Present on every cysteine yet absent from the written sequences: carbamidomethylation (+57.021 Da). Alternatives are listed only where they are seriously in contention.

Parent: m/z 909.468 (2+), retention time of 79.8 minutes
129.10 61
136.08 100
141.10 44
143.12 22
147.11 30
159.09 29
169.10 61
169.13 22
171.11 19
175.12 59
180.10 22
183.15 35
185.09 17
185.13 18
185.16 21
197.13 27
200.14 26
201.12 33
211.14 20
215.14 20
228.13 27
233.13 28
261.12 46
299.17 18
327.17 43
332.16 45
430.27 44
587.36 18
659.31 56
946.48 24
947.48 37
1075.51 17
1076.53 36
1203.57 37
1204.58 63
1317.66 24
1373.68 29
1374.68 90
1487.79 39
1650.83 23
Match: APYLGIQEGFVSSFFR
Confidence: 99%
Next best: -
Modifications: none | Molecular formula: C87H124N20O23 | Calculated mass: 1816.9148 Da | Matched intensity: 33% | Bonds covered: 8 of 15 | From protein: Uncharacterized protein (PTTT1_LOCUS31259, A0A8J9SQ49) | Organism: Phaeodactylum tricornutum | Order not shown by the fragments: A1-P2, G5-I6, G9-F10, V11-F15
Ion assignments: 136.08 is imm. Y, 141.10 is a2+, 169.10 is b2+, 175.12 is y1+, 299.17 is internal-GIQ, 332.16 is b3+, 946.48 is y8+, 1075.51 is y9+, 1076.53 is b10+, 1203.57 is y10+, 1373.68 is y12+

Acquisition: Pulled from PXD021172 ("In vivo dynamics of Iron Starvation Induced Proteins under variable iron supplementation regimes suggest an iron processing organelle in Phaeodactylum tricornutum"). Species: Phaeodactylum tricornutum. The sample: material: cells. The sample was digested using trypsin. The data come from Q Exactive Plus.